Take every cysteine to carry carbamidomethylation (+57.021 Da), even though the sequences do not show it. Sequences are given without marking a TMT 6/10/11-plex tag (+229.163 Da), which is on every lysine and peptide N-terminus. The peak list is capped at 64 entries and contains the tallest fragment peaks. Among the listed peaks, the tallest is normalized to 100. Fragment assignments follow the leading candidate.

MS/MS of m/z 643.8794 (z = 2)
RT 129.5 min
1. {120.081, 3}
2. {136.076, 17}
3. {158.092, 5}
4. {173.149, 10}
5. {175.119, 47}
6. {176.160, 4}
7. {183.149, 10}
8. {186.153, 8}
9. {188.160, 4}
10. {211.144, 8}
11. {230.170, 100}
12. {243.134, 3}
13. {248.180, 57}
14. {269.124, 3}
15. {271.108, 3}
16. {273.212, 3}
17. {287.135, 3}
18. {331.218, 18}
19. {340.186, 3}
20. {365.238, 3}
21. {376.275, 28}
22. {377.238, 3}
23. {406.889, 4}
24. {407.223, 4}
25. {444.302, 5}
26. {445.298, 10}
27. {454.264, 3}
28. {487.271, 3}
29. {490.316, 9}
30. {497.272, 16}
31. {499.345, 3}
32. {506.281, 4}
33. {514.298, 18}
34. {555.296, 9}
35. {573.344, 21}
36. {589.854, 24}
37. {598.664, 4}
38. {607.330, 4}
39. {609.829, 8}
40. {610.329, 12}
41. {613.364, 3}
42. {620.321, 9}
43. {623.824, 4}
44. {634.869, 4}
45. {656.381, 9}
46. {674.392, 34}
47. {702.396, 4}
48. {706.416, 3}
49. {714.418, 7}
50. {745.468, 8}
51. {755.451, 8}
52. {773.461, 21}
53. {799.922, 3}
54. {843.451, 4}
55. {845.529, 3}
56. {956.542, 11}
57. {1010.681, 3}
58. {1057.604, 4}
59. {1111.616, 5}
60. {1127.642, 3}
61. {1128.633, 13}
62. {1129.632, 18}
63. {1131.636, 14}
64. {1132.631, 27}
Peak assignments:
| m/z | ion |
|---|---|
| 175.119 | y1 |
| 514.298 | y4 |
| 613.364 | y5 |
| 714.418 | y6 |
| 843.451 | y7 |
| 956.542 | y8 |
| 331.218 | b1 |
| 444.302 | b2 |
| 573.344 | b3 |
| 674.392 | b4 |
| 773.461 | b5 |
| 158.092 | y1-NH3 |
| 287.135 | y2-NH3 |
| 497.272 | y4-NH3 |
| 656.381 | b4-H2O |
| 755.451 | b5-H2O |
| 745.468 | a5 |
| 634.869 | parent-H2O 2+ |
| 340.186 | int. PLE |
| 230.170 | cleaved tag |
ID: TLETVPLER [99%]
PTMs: only the fixed ones
Molecular formula: C54[13C]4H100N13[15N]O18
Calculated mass: 1285.7445 Da
Precursor mass error: -0.2 ppm
Cleavages seen: 6 of 8
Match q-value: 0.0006
Protein: Heterogeneous nuclear ribonucleoproteins A2/B1 (HNRNPA2B1, P22626)
Position in protein: 4-12
Precursor neutral mass: 1285.744 Da
Order taken from the database: P6-E8

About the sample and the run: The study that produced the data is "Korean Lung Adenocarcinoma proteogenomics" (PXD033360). The biological material was derived from Homo sapiens. Sample conditions: material: lung tissue; clinical group: never-smoker lung adenocarcinoma without EGFR or ALK alteration; extract: tryptic peptides, high-pH reversed-phase fraction, global proteome; fraction: 10. The proteins were cleaved with trypsin. The mass spectrometer used was Q Exactive, with HCD as the fragmentation method.